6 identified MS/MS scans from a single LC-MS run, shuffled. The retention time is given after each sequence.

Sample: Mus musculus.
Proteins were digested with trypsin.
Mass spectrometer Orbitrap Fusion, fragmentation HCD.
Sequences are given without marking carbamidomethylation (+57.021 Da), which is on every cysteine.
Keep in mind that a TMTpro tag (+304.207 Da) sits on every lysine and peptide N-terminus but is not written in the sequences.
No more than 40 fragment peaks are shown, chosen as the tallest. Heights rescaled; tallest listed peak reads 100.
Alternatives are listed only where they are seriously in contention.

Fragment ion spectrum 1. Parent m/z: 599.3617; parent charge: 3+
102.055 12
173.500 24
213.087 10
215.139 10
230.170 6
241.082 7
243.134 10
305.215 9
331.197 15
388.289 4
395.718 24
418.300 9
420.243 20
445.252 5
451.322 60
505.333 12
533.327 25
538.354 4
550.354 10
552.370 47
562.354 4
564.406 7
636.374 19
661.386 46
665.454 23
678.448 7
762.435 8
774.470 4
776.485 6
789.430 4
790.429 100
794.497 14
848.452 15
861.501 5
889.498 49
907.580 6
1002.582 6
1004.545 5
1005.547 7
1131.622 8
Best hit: DLQEVIELTK, probability 99%
Peak annotations: 102.055 [imm(E)]; 215.139 [internal-LT]; 243.134 [internal-IE]; 305.215 [intact tag]; 420.243 [b(1)+]; 451.322 [y(1)+]; 505.333 [a(2)+]; 533.327 [b(2)+]; 552.370 [y(2)+]; 661.386 [b(3)+]; 665.454 [y(3)+]; 762.435 [a(4)+]; 776.485 [y(4)-H2O+]; 790.429 [b(4)+]; 794.497 [y(4)+]; 861.501 [a(5)+]; 889.498 [b(5)+]; 907.580 [y(5)+]; 1002.582 [b(6)+]; 1131.622 [b(7)+]
Elution time: 264.1 minutes

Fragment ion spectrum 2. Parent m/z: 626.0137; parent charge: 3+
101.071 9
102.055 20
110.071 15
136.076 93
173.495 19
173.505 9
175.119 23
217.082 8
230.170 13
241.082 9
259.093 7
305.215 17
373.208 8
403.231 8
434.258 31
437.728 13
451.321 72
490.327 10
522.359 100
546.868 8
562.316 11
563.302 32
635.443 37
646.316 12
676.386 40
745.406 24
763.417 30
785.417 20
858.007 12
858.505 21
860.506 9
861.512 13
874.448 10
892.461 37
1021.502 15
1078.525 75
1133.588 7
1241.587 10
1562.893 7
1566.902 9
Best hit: EELSEEGYLAK, probability 99%
Peak annotations: 102.055 [imm(E)]; 136.076 [imm(Y)]; 217.082 [internal-SE]; 241.082 [internal-EE-H2O]; 259.093 [internal-EE]; 305.215 [intact tag]; 434.258 [b(1)+]; 451.321 [y(1)+]; 522.359 [y(2)+]; 563.302 [b(2)+]; 635.443 [y(3)+]; 676.386 [b(3)+]; 745.406 [b(4)-H2O+]; 763.417 [b(4)+]; 874.448 [b(5)-H2O+]; 892.461 [b(5)+]; 1021.502 [b(6)+]; 1078.525 [b(7)+]; 1241.587 [b(8)+]
Elution time: 143.4 minutes

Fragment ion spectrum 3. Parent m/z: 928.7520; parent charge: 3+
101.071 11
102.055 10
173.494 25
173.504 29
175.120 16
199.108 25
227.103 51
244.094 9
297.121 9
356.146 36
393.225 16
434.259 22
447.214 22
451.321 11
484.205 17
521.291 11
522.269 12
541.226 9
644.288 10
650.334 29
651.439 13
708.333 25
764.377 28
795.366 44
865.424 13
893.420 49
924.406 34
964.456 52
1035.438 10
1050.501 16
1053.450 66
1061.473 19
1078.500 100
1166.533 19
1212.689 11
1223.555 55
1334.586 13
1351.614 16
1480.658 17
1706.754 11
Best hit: ESENEANPEEQGLEESGEEFAR, probability 99%
Peak annotations: 101.071 [imm(Q)]; 102.055 [imm(E)]; 175.120 [y(1)+]; 199.108 [internal-PE-CO]; 227.103 [internal-PE]; 244.094 [internal-EN]; 356.146 [internal-PEE]; 393.225 [y(3)+]; 434.259 [b(1)+]; 484.205 [internal-PEEQ]; 521.291 [b(2)+]; 522.269 [y(4)+]; 541.226 [internal-PEEQG]; 650.334 [b(3)+]; 708.333 [y(6)+]; 764.377 [b(4)+]; 795.366 [y(7)+]; 865.424 [a(5)+]; 893.420 [b(5)+]; 924.406 [y(8)+]; 964.456 [b(6)+]; 1035.438 [y(9)-H2O+]; 1050.501 [a(7)+]; 1053.450 [y(9)+]; 1061.473 [b(7)-NH3+]; 1078.500 [b(7)+]; 1166.533 [y(10)+]; 1223.555 [y(11)+]; 1334.586 [y(12)-NH3+]; 1351.614 [y(12)+]; 1480.658 [y(13)+]; 1706.754 [y(15)+]
Elution time: 123.0 minutes

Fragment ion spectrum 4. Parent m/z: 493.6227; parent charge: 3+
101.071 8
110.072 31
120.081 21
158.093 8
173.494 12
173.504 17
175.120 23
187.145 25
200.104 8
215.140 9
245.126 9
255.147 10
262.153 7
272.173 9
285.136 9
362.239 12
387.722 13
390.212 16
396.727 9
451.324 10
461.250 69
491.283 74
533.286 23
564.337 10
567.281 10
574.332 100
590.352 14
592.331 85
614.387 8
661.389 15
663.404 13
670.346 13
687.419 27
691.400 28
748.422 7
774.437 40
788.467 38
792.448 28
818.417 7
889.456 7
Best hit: GETVTILAQSR, probability 99%
Peak annotations: 101.071 [imm(Q)]; 158.093 [y(1)-NH3+]; 175.120 [y(1)+]; 187.145 [internal-TI-CO]; 200.104 [internal-AQ]; 215.140 [internal-TI]; 245.126 [y(2)-NH3+]; 262.153 [y(2)+]; 362.239 [b(1)+]; 390.212 [y(3)+]; 461.250 [y(4)+]; 491.283 [b(2)+]; 564.337 [a(3)+]; 574.332 [y(5)+]; 592.331 [b(3)+]; 663.404 [a(4)+]; 687.419 [y(6)+]; 691.400 [b(4)+]; 774.437 [b(5)-H2O+]; 788.467 [y(7)+]; 792.448 [b(5)+]
Another precursor seems to contribute: ADVAFHFNPR/3 at m/z 493.27, with 272.173 [y(2)+]; 533.286 [y(4)+]; 590.352 [b(3)+]; 661.389 [b(4)+]; 670.346 [y(5)+]
Elution time: 117.2 minutes

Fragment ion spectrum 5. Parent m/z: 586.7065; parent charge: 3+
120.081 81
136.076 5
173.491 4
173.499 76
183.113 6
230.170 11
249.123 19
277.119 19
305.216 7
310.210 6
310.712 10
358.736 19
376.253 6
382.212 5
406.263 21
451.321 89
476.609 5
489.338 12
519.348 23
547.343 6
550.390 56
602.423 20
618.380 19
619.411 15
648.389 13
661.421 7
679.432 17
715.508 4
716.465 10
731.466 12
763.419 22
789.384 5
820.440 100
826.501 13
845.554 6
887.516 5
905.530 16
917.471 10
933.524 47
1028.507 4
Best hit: LEAIITPPPAK, probability 99%
Peak annotations: 305.216 [intact tag]; 310.210 [y(3)++]; 358.736 [y(4)++]; 451.321 [y(1)+]; 519.348 [a(2)+]; 547.343 [b(2)+]; 618.380 [b(3)+]; 619.411 [y(3)+]; 716.465 [y(4)+]; 731.466 [b(4)+]
Elution time: 218.3 minutes

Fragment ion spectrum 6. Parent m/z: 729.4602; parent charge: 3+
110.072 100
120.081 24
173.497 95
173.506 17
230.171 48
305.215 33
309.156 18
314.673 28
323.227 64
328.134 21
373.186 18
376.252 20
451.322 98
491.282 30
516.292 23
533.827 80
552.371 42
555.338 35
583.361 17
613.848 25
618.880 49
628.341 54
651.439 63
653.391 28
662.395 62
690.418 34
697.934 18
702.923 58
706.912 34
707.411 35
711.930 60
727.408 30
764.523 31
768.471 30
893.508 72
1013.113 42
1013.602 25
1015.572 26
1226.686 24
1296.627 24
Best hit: DKVDVASVIVTK, probability 99%
Peak annotations: 305.215 [intact tag]; 451.322 [y(1)+]; 533.827 [b(4)++]; 552.371 [y(2)+]; 583.361 [b(5)++]; 618.880 [b(6)++]; 651.439 [y(3)+]; 653.391 [b(7)-H2O++]; 662.395 [b(7)++]; 702.923 [b(8)-H2O++]; 711.930 [b(8)++]; 764.523 [y(4)+]; 768.471 [b(9)++]
Elution time: 179.5 minutes